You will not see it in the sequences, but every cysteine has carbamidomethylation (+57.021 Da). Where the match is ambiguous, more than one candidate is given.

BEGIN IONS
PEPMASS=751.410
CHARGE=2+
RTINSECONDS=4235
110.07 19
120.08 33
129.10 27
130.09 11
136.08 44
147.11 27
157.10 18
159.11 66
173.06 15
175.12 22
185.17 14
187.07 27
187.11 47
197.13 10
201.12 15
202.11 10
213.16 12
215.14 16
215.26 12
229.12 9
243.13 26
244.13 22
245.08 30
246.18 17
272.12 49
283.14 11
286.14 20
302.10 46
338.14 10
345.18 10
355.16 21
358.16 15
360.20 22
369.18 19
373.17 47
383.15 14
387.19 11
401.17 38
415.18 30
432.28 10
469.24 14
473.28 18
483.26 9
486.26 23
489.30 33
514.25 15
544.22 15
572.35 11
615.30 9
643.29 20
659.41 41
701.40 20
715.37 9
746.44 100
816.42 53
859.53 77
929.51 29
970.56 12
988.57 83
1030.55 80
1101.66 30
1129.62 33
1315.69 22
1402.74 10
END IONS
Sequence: VGDELEISGIGSVVK (prob. 99%)
Modified residues: none
Explained intensity: 49%
Bonds covered: 12 of 14
Protein match: Elongation factor Tu, chloroplastic (Tuf1, D8LDT2)
Location: 290-304
Species: Ectocarpus siliculosus
Neutral mass: 1500.805 Da
Residues the ladder does not order: G9-I10, S12-V13
Peak annotations: {"746.44": "y8", "988.57": "y10", "859.53": "y9", "272.12": "b3", "373.17": "a4", "302.10": "internal GDE", "659.41": "y7", "401.17": "b4", "489.30": "y5", "415.18": "internal GDEL", "1101.66": "y11", "129.10": "a2", "147.11": "y1", "486.26": "a5", "244.13": "a3", "643.29": "b6", "157.10": "b2", "246.18": "y2", "358.16": "internal DEL", "514.25": "b5", "383.15": "b4-H2O", "970.56": "y10-H2O", "387.19": "internal EISG", "130.09": "y1-NH3", "1402.74": "y14", "432.28": "y4", "615.30": "a6"}

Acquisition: The analysed material came from Ectocarpus siliculosus. Experimental condition: strain: Ec32; material: histones from isolated nuclei; extract: acid-extracted histones, SDS-PAGE gel band, protease digest. Digestion protease: trypsin. Acquired on Q Exactive HF-X with HCD.